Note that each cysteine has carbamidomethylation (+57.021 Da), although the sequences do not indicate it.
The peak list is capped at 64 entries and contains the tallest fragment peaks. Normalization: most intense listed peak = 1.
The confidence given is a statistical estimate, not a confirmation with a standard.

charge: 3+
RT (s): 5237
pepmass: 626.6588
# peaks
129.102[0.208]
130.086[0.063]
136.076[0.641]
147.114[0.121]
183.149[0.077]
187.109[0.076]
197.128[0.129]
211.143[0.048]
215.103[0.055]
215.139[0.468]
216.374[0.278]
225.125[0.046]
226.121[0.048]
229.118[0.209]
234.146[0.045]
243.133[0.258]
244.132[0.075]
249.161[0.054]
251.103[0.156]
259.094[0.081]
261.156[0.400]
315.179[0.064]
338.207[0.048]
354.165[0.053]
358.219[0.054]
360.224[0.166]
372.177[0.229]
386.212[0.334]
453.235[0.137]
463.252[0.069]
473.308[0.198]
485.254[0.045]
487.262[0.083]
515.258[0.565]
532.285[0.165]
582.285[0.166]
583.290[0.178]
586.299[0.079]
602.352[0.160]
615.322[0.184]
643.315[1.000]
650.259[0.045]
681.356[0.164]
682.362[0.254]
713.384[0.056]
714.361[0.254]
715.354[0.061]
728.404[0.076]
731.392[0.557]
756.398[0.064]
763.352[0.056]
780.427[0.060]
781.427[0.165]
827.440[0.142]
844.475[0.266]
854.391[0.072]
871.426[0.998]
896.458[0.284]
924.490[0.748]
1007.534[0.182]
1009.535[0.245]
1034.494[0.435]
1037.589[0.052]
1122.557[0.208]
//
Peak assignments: 147.11 y1 +K | 261.16 y2 +N | 360.22 y3 +V | 473.31 y4 +L | 602.35 y5 +E | 731.39 y6 +E | 844.48 y7 +I | 1007.53 y8 +Y | 1122.56 y9 +D | 682.36 y11++ +QI | 315.18 b3 +RSA | 386.21 b4 +A | 515.26 b5 +E | 643.32 b6 +Q | 756.40 b7 +I | 871.43 b8 +D | 1034.49 b9 +Y | 129.10 y1-H2O | 130.09 y1-NH3 | 244.13 y2-NH3 | 713.38 y6-H2O | 714.36 y6-NH3 | 827.44 y7-NH3 | 854.39 b8-NH3 | 358.22 a4 | 487.26 a5 | 615.32 a6 | 728.40 a7 | 215.14 internal IE-CO | 225.13 internal IE-H2O | 229.12 internal ID | 243.13 internal IE | 259.09 internal EE | 354.17 internal IEE-H2O | 372.18 internal IEE | 136.08 immonium Y
Hits: {"RSAAEQIDYIEELVNK": 0.99}
Monoisotopic mass: 1876.9531 Da
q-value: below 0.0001
Protein's organism: Streptococcus mutans
Neutral mass: 1876.955 Da
Stretches of unproven order: R1-A3

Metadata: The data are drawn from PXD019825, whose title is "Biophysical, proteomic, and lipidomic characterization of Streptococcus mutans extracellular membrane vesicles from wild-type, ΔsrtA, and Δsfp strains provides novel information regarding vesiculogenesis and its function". Organism of origin: Streptococcus mutans serotype C. Sample conditions: material: cytoplasmic membrane; medium: Terleckyj defined medium; genotype: sfp deletion. The proteins underwent trypsin digestion. MS used: Q Exactive HF.